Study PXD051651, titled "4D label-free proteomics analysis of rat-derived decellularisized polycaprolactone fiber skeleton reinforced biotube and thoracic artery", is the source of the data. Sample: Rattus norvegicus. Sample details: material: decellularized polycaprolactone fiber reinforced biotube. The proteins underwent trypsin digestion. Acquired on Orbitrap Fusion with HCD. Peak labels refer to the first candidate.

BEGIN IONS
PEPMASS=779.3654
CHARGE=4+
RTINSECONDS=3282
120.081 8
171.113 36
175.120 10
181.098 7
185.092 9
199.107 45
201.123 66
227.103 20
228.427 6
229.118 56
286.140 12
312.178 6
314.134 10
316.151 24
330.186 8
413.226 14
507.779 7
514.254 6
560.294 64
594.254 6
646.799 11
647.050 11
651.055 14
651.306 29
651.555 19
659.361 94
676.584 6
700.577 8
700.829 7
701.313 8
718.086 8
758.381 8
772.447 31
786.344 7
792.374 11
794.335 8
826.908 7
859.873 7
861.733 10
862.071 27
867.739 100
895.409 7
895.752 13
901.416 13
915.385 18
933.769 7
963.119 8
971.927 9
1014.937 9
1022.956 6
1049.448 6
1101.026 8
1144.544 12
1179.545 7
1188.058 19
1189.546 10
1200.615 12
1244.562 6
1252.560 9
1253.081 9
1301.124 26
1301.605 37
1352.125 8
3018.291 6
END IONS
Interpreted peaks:
175.120  y1
312.178  y2
413.226  y3
560.294  y4
659.361  y5
330.186  y5^2+
772.447  y6
507.779  y8^2+
1200.615  y10
758.381  y13^2+
826.908  y14^2+
1101.026  y19^2+
1144.544  y20^2+
1188.058  y21^2+
792.374  y21^3+
867.739  y23^3+
901.416  y24^3+
933.769  y25^3+
700.577  y25^4+
229.118  b2
316.151  b3
514.254  b5
1179.545  y21-NH3^2+
201.123  a2
171.113  int PT-CO
181.098  int PT-H2O
185.092  int SP
199.107  int PT
227.103  int PE
286.140  int SPT
314.134  int PES
120.081  Imm-F
700.829  y25^4+ M+1
Proposed peptides:
1) DLSPTPESSGSFQEHTVDGENQIVFTHR, confident, 99%
Theoretical neutral mass: 3113.4326 Da | Precursor error: -0.0 ppm | Intensity explained: 67% | Backbone bonds with an ion: 17 of 27 | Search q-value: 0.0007 | Residues whose order the peaks leave open: D1-L2, P6-E7, G10-E14, T16-D18, G19-E20, N21-Q22